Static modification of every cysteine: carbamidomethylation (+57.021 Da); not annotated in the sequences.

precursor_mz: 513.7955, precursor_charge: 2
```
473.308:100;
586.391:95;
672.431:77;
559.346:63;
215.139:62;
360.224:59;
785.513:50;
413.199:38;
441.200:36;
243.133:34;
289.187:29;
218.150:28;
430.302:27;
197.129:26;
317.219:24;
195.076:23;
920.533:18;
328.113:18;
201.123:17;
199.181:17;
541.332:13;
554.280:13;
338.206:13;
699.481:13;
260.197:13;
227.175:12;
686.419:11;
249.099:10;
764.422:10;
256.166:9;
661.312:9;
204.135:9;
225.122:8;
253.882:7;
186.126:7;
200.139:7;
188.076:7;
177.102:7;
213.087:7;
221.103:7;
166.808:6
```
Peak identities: b2-H2O 195.076 | LL-CO internal 199.181 | y2-H2O 200.139 | y2-NH3 201.123 | b2 213.087 | y2 218.150 | LL internal 227.175 | LAA internal 256.166 | y3 289.187 | b3 328.113 | y4 360.224 | b4 441.200 | y5 473.308 | b5 554.280 | y6 586.391 | y7 699.481
Possible sequences:
* [Gln->pyro-Glu]-QTDLLLAAAK (prob. 99%)
Modifications: cyclisation to pyroglutamate on the N-terminus | Molecular formula: C46H79N11O15 | Calculated monoisotopic mass: 1025.5757 Da | Error: +0.7 ppm | Bonds covered: 7 of 9 | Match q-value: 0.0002 | From protein: 2-dehydro-3-deoxyphosphooctonate aldolase (kdsA, O66496)
Looks chimeric with: ELIIELGLK [z=2] - b2 243.133 | y2 260.197 | y3 317.219 | y4 430.302 | y5 559.346 | y6 672.431 | y7 785.513

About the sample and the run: Organism of origin: Aquifex aeolicus. Sample details: strain: VF5; material: cells; medium: SME mineral medium with H2/CO2 and thiosulfate; time: late exponential phase; extract: soluble fraction. Proteins were cut into peptides with trypsin. The fragmentation method was HCD, and the measurements were made on Q Exactive.